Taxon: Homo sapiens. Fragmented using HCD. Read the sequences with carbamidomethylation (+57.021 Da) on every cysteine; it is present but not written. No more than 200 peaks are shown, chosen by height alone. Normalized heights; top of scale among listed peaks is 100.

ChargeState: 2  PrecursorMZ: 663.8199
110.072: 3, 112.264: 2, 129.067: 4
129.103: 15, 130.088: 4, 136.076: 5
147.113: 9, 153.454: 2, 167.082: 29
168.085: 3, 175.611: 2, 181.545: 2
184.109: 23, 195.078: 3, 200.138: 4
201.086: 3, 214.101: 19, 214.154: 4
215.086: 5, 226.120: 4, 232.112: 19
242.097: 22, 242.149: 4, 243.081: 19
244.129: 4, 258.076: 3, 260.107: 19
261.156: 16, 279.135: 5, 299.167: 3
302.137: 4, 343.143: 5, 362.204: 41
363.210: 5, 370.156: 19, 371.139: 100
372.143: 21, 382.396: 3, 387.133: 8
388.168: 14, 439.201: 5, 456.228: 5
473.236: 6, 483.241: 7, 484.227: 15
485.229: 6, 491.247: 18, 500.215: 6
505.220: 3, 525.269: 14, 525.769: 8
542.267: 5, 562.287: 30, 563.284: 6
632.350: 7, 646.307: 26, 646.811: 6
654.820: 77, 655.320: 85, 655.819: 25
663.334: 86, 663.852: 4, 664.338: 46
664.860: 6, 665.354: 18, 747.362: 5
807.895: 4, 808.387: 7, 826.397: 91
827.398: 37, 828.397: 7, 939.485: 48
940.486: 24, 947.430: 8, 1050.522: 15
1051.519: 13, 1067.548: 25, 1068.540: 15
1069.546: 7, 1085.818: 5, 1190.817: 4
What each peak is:
147.11 → y(1)
261.16 → y(2)
362.20 → y(3)
491.25 → y(4)
562.29 → y(5)
826.40 → y(7)
939.49 → y(8)
1067.55 → y(9)
260.11 → b(2)
388.17 → b(3)
129.10 → y(1)-H2O
130.09 → y(1)-NH3
244.13 → y(2)-NH3
473.24 → y(4)-H2O
808.39 → y(7)-H2O
1050.52 → y(9)-NH3
525.27 → y(9)-H2O^2
242.10 → b(2)-H2O
243.08 → b(2)-NH3
370.16 → b(3)-H2O
371.14 → b(3)-NH3
483.24 → b(4)-H2O
484.23 → b(4)-NH3
646.31 → b(5)-H2O
947.43 → b(8)-H2O
232.11 → a(2)
654.82 → precursor-H2O^2
201.09 → internal AE
214.15 → internal QL-CO
242.15 → internal QL
302.14 → internal TAE
136.08 → immonium Y
363.21 → y(3) iso1
372.14 → b(3)-NH3 iso1
485.23 → b(4)-NH3 iso1
525.77 → y(9)-H2O^2 iso1
655.32 → precursor-H2O^2 iso1
655.82 → precursor-H2O^2 iso2
827.40 → y(7) iso1
828.40 → y(7) iso2
940.49 → y(8) iso1
1051.52 → y(9)-NH3 iso1
Leading candidate: QMQLYTAETNK - high, 99%
Modifications: none
Calculated monoisotopic mass: 1325.6286 Da
Precursor mass error: -2.5 ppm
Source protein: Zinc finger protein 114 (ZNF114, Q8NC26)
Protein's organism: Homo sapiens
Observed mass: 1325.625 Da
Residues the ladder does not order: Q1-M2, Y5-T6